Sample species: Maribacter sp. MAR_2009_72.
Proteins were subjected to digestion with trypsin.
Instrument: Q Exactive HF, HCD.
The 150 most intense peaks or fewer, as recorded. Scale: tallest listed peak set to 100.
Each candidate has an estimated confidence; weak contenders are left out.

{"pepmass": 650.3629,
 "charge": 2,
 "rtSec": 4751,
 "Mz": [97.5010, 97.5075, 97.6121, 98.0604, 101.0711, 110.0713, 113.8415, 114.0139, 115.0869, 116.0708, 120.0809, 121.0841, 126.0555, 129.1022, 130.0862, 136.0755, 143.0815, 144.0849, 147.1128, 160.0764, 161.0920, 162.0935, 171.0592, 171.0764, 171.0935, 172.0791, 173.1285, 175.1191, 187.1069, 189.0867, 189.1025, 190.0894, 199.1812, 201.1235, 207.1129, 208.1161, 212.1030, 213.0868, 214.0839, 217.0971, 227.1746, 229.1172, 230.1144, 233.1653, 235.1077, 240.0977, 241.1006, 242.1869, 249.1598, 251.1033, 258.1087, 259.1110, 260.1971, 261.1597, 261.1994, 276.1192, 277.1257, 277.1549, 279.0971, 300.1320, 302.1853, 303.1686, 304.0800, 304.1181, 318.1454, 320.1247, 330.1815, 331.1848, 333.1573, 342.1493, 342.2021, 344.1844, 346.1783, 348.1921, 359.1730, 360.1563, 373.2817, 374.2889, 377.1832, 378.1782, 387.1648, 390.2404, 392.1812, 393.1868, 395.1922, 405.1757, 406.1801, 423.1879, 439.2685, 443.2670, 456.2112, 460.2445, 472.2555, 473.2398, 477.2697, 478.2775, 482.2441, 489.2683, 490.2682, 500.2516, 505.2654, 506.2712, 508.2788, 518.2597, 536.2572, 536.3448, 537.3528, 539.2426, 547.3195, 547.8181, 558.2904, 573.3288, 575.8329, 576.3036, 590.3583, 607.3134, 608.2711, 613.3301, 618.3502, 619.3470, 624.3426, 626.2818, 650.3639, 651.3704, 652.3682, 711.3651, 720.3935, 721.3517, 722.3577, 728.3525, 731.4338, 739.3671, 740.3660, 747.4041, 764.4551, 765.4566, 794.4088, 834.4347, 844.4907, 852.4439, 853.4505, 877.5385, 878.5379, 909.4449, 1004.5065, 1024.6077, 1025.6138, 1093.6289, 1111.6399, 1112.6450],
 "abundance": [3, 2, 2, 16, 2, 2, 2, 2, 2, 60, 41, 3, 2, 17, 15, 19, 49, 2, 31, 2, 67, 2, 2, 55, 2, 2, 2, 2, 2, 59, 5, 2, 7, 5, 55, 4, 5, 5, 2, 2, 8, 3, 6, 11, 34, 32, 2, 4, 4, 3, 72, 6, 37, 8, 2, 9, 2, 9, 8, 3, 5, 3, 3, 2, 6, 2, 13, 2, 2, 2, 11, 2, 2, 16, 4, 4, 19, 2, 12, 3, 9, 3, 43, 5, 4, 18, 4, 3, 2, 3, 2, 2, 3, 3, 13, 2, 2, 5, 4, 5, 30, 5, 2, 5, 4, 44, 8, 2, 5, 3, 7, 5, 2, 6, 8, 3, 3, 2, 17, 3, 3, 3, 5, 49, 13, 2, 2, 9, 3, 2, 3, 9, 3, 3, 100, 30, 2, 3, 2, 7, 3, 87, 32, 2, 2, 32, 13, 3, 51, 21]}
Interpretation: STSFLLDYLLK - 0.99
Calculated mass: 1298.7122 Da; Precursor mass error: -0.7 ppm; Share of listed intensity explained: 71%; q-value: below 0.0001; Measured neutral mass: 1298.711 Da; Order not fixed by the main ion series: S1-T2, L6-D7
Assigned peaks:
120.0809	immonium F
121.0841	immonium F 13C
129.1022	y1-H2O+
130.0862	y1-NH3+
136.0755	immonium Y
147.1128	y1+
161.0920	a2+
162.0935	a2+ 13C
171.0764	b2-H2O+
172.0791	b2-H2O+ 13C
189.0867	b2+
190.0894	b2+ 13C
199.1812	int(LL-CO)
201.1235	int(LD-CO)
207.1129	int(SF-CO)
208.1161	int(SF-CO) 13C
217.0971	int(SF-H2O)
227.1746	int(LL)
229.1172	int(LD)
233.1653	int(FL-CO)
235.1077	int(SF)
242.1869	y2-H2O+
249.1598	int(YL-CO)
251.1033	int(DY-CO)
258.1087	b3-H2O+
259.1110	b3-H2O+ 13C
260.1971	y2+
261.1597	int(FL)
261.1994	y2+ 13C
276.1192	b3+
277.1257	b3+ 13C
277.1549	int(YL)
279.0971	int(DY)
330.1815	int(SFL-H2O)
331.1848	int(SFL-H2O) 13C
342.2021	int(LLD)
348.1921	int(SFL)
373.2817	y3+
374.2889	y3+ 13C
390.2404	int(YLL)
392.1812	int(LDY)
393.1868	int(LDY) 13C
395.1922	a4+
405.1757	b4-H2O+
406.1801	b4-H2O+ 13C
423.1879	b4+
439.2685	y7++
489.2683	int(FLLD)
490.2682	int(FLLD) 13C
505.2654	int(LLDY)
506.2712	int(LLDY) 13C
518.2597	b5-H2O+
536.3448	y4+
537.3528	y4+ 13C
547.3195	y9-H2O++
547.8181	y9-H2O++ 13C
650.3639	parent++
764.4551	y6+
765.4566	y6+ 13C
877.5385	y7+
878.5379	y7+ 13C
1024.6077	y8+
1025.6138	y8+ 13C
1093.6289	y9-H2O+
1111.6399	y9+
1112.6450	y9+ 13C